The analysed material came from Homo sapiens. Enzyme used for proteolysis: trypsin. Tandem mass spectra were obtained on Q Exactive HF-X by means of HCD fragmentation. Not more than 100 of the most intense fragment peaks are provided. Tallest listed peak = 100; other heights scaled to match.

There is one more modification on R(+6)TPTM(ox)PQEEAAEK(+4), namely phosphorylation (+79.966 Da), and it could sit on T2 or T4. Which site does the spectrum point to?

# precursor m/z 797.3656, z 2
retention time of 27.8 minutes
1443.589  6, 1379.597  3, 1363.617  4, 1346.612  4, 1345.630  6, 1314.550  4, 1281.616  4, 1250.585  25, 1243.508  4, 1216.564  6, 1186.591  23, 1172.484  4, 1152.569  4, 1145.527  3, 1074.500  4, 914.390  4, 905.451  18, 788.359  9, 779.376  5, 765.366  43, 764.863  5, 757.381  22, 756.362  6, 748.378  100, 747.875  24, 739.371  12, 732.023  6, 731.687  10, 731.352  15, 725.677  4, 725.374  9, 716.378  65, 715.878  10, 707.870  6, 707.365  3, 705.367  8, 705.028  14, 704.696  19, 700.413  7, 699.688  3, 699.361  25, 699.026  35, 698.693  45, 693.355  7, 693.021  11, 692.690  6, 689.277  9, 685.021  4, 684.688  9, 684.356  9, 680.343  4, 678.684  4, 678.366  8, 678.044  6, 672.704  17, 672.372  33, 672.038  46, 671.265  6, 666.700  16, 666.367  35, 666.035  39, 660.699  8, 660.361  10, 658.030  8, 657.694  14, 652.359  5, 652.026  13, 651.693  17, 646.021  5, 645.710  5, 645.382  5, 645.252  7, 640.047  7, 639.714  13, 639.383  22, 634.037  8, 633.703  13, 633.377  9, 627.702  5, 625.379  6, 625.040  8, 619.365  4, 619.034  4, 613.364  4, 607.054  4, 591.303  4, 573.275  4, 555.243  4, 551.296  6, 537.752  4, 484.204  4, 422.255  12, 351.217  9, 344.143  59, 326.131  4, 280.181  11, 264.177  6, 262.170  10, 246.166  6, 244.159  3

It sits on T2: R(+6)T(ph)PTM(ox)PQEEAAEK(+4). Fits T2, not T4: b2 at 344.143 and y11 at 1250.585.

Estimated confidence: 0.98
Explained peaks: [(246.166, "b2-H3PO4"), (262.170, "y2-H2O"), (280.181, "y2"), (326.131, "b2-H2O"), (344.143, "b2"), (351.217, "y3"), (422.255, "y4"), (484.204, "int PQEE"), (537.752, "b9-H3PO4++"), (551.296, "y5"), (555.243, "int PQEEA"), (573.275, "b10-H3PO4++"), (591.303, "b5-H3PO4"), (671.265, "b5-H2O"), (680.343, "y6"), (689.277, "b5"), (748.378, "precursor-H3PO4++"), (765.366, "precursor-CH4SO++"), (788.359, "precursor-H2O++"), (905.451, "y8"), (914.390, "b7"), (1074.500, "b9-H3PO4"), (1145.527, "b10-H3PO4"), (1172.484, "b9"), (1186.591, "y11-CH4SO"), (1216.564, "b11-H3PO4"), (1243.508, "b10"), (1250.585, "y11"), (1314.550, "b11"), (1379.597, "b12-CH4SO"), (1443.589, "b12")]